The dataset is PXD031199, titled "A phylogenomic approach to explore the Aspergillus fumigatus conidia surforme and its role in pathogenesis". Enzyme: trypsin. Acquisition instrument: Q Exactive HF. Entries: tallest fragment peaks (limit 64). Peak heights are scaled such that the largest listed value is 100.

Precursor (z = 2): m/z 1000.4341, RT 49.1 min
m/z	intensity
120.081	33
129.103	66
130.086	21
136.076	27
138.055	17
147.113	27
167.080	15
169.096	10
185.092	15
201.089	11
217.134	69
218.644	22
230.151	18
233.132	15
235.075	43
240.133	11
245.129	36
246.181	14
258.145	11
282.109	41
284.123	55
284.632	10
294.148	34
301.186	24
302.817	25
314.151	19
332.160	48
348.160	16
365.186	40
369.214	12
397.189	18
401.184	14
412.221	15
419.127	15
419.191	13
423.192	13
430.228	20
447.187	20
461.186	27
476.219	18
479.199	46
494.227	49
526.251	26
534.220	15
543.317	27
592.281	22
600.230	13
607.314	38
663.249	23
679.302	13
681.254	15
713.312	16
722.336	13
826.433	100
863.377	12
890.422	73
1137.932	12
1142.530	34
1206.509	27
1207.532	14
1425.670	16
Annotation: 147.113 y1 +K, 294.148 y2 +M[Oxidation], 365.186 y3 +A, 494.227 y4 +E, 607.314 y5 +I, 722.336 y6 +D, 890.422 y8 +PA, 447.187 b4, 534.220 b5 +S, 681.254 b6 +M[Oxidation], 129.103 y1-H2O, 130.086 y1-NH3, 230.151 y2-CH4SO, 301.186 y3-CH4SO, 348.160 y3-NH3, 430.228 y4-CH4SO, 476.219 y4-H2O, 826.433 y8-CH4SO, 1142.530 y11-CH4SO, 282.109 b3-H2O, 663.249 b6-H2O, 419.191 a4, 284.123 internal-DPA, 314.151 internal-SPF-H2O, 332.160 internal-SPF, 479.199 internal-PFSM[Oxidation], 526.251 internal-PADIE, 592.281 internal-PFSM[Oxidation]I, 120.081 immonium F
Possible sequences:
#1 DSPFSM[Oxidation]ISNDPADIEAM[Oxidation]K [99%]
PTMs: oxidation on M6 and oxidation on M17 | Matched intensity: 61% | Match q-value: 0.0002 | Measured neutral mass: 1998.854 Da | Order not fixed by the main ion series: D1-F4, I7-D10, P11-A12